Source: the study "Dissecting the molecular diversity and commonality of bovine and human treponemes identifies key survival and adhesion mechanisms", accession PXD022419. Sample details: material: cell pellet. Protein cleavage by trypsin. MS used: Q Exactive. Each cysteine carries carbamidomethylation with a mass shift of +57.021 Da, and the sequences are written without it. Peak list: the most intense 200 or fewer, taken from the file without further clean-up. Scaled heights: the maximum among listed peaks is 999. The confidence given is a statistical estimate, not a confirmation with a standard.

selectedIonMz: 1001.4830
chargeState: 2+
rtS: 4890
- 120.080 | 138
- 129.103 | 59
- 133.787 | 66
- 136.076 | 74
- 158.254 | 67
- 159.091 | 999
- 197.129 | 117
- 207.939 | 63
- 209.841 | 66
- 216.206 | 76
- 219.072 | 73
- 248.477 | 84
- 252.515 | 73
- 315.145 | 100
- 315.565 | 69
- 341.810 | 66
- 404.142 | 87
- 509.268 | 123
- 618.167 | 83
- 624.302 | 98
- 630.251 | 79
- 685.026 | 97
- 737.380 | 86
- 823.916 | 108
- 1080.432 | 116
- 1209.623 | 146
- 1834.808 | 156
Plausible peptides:
#1 DAWQEYPVLYLDFNTK, 90%
Chemical formula: C95H132N20O28
Calculated monoisotopic mass: 2000.9520 Da
Error: -0.3 ppm
Intensity explained: 56%
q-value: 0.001
Protein match: AAA-ATPase-like domain-containing protein (HMPREF9195_00984, A0AA87NUX5)
Precursor neutral mass: 2000.951 Da
Peak labels:
imm F	120.080
y1-H2O	129.103
imm Y	136.076
imm W	159.091
int(PV)	197.129
int(WQ)	315.145
y4	509.268
y5	624.302
b5	630.251
y6	737.380